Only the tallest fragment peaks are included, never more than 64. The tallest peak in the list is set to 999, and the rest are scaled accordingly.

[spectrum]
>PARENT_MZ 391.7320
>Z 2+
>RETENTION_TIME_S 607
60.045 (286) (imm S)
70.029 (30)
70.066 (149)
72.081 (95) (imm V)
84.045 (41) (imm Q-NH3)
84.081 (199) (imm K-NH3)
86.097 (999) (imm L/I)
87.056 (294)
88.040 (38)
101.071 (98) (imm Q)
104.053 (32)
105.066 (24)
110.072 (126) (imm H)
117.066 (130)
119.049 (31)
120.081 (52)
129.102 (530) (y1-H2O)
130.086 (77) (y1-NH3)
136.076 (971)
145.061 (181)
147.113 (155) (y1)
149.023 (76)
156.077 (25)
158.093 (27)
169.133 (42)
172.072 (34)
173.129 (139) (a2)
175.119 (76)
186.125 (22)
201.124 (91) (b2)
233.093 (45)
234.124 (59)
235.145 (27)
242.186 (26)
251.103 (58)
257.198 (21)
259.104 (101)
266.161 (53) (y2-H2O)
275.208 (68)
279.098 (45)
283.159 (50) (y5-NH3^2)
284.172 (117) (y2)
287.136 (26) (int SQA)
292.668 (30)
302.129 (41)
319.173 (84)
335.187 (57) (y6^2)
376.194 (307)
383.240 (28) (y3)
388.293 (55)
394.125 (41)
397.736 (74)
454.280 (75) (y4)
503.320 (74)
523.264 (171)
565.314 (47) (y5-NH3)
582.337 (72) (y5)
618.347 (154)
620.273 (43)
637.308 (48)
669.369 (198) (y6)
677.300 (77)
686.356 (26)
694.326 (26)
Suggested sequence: LSQAVHK
Probability correct: 0.99
Close rivals: none found
Modifications: none
Theoretical neutral mass: 781.4446 Da
Mass error: +6.1 ppm
Order taken from the database: none
Another precursor seems to contribute: SGNFGGSR (2+, m/z 391.18): 145.061 = b2, 175.119 = y1, 259.104 = b3, 319.173 = y3, 376.194 = y4, 523.264 = y5, 637.308 = y6, 694.326 = y7

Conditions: Sample organism: Mus musculus. Whole mouse brain lysed in SDC, reduced/alkylated, trypsin digested, HLB-SPE cleanup; Easy-nLC 1000 with 7 cm C18-AQ column, 12 or 120 min gradients, Q Exactive positive mode, top-15 DDA HCD. Experimental condition: material: brain tryptic digest; dose: 100 ng peptide injected. The protease here was trypsin. Data were collected with HCD fragmentation on Q Exactive.